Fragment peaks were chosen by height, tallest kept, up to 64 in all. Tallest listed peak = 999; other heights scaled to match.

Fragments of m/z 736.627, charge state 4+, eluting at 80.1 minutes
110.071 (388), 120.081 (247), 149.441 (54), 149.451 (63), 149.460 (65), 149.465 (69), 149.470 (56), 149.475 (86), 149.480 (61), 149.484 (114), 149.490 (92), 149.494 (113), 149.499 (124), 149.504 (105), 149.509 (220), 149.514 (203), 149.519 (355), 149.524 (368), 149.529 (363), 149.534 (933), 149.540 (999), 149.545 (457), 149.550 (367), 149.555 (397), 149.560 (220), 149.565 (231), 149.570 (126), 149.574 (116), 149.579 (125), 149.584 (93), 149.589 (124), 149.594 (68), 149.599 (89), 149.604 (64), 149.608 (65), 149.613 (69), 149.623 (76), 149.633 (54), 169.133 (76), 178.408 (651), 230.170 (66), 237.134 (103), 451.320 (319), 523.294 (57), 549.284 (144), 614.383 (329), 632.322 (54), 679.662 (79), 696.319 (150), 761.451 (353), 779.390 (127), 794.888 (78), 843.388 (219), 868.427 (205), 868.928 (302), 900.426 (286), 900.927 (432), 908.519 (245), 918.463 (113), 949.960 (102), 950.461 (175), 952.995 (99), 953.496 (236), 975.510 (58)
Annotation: 110.07 H immonium, 761.45 y3, 614.38 y2, 451.32 y1, 120.08 F immonium, 908.52 y4, 843.39 b4, 696.32 b3, 549.28 b2, 779.39 b4-CH4SO, 953.00 y13(2+), 975.51 b6-CH4SO, 523.29 y5(2+), 632.32 y7-H2O(2+)
Candidate: [+304.2071]-EDM[+15.9949]FPVPTSQIPDVHFFYK[+304.2071] and a sodium ion in place of a proton (+21.982 Da), position not fixed by the fragments (fairly confident, 90%)
Protein match: Endosome/lysosome-associated apoptosis and autophagy regulator family member 2 (ELAPOR2, A8MWY0)
Position in protein: 801-819
Protein's organism: Homo sapiens

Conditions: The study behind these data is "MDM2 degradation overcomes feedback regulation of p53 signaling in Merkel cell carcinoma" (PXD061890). Organism of origin: Homo sapiens. Enzyme: trypsin. MS instrument: Orbitrap Fusion Lumos | fragmentation: HCD.